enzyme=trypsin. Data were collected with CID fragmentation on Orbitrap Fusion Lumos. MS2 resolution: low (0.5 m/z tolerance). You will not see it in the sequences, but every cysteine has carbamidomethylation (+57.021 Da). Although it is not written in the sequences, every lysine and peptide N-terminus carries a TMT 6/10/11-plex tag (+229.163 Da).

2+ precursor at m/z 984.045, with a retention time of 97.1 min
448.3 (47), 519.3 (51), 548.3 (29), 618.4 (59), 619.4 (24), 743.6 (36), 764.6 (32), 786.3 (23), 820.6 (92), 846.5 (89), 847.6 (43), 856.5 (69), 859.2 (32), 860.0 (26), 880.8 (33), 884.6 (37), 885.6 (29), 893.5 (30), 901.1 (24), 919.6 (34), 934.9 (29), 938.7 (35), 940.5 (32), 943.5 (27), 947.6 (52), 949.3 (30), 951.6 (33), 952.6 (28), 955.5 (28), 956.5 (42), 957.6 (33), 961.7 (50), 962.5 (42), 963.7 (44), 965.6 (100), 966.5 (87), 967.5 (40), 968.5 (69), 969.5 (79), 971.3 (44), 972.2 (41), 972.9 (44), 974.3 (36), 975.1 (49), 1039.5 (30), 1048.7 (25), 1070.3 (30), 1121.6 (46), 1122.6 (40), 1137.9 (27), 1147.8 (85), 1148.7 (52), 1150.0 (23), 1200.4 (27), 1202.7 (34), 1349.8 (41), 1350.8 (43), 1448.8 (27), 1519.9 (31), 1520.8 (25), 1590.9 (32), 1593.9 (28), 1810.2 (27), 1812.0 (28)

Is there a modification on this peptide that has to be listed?
No, none.

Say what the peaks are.
  448.3 b2
  519.3 b3
  618.4 b4
  619.4 b4 M+1
  820.6 b6
  846.5 y7
  847.6 y7 M+1
  919.6 b7
  943.5 y8-H2O
  961.7 y8
  975.1 precursor-H2O²⁺
  1048.7 y9
  1121.6 b9
  1122.6 b9 M+1
  1147.8 y10
  1148.7 y10 M+1
  1349.8 y12
  1350.8 y12 M+1
  1448.8 y13
  1519.9 y14
  1520.8 y14 M+1
  1590.9 y15
  1593.9 b13

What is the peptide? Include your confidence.
FAAVSDVSDFLLVAQR
Chance of being right: 99%
Alternative assignments: -

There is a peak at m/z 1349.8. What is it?
That peak, m/z 1349.8, is y12: the last 12 residues (SDVSDFLLVAQR), charge 1+.

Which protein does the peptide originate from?
Nif11 domain-containing protein (Synpcc7942_2366, Q31KM3), residues 23 to 38.

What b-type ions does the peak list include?
b2, b3, b4, b6, b7, b9 and b13.

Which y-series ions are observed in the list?
y7, y8, y9, y10, y12, y13, y14 and y15.